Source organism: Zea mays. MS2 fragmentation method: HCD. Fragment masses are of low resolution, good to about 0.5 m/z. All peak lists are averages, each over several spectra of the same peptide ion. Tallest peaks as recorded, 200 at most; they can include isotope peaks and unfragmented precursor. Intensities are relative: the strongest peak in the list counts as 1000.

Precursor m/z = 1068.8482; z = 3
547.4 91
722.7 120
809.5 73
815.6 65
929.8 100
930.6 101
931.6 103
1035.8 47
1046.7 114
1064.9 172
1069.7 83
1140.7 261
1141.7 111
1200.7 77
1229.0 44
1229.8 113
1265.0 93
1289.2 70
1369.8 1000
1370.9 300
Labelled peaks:
- y5, 547.4
- y9, 931.6
- y10 +D, 1046.7
- y23²⁺, 1229.8
- y8-NH3, 815.6
Shortlist:
- SAMDAAEAALSGN(+0.98)KPFC(+57.02)VTHVDVGLDTTAVR, probability 60%